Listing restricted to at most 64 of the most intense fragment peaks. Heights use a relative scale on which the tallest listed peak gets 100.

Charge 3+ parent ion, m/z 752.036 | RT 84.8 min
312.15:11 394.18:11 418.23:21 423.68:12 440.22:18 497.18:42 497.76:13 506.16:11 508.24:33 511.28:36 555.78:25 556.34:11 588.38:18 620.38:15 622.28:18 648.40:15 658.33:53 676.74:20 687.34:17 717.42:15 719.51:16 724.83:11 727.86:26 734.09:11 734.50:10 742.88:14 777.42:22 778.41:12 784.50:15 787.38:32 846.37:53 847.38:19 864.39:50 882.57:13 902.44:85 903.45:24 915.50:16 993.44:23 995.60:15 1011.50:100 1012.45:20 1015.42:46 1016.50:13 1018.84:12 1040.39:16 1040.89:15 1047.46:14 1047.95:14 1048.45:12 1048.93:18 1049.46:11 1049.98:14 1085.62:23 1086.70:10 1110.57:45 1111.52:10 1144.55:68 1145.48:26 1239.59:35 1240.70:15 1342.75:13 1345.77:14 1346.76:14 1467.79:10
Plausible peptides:
#1 [+304.2071]-LDDESFVELDEFAQHR (99%)
Molecular formula: C93[13C]7H149N23[15N]2O34
From protein: Acetyl-coenzyme A carboxyl transferase alpha chain (KY5_5062c, A0A291QE44)
Location: 51-66
Termini: one end was not made by the enzyme
Fragment assignments: 312.15: y2; 394.18: y6 2+; 418.23: b1; 440.22: y3; 508.24: y8 2+; 511.28: y4; 620.38: a3 or b8 2+; 622.28: y10 2+; 648.40: b3; 658.33: y5; 676.74: b9 2+; 734.50: b10 2+; 777.42: b4; 778.41: b4 iso1; 787.38: y6; 846.37: b5-H2O; 847.38: b5-H2O iso1; 864.39: b5; 902.44: y7; 903.45: y7 iso1; 993.44: b6-H2O; 1011.50: b6; 1012.45: b6 iso1; 1015.42: y8; 1016.50: y8 iso1; 1040.39: b15 2+; 1110.57: b7; 1111.52: b7 iso1; 1144.55: y9; 1145.48: y9 iso1; 1239.59: b8; 1240.70: b8 iso1; 1467.79: b10

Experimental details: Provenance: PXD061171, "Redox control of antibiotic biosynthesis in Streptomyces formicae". organism=Streptomyces formicae. Experimental condition: material: whole-cell biomass; medium: SFM agar; time: 5 days growth. Proteolytic enzyme: trypsin. Instrument: Orbitrap Eclipse, CID. Expect fragment mass errors of up to 0.5 m/z.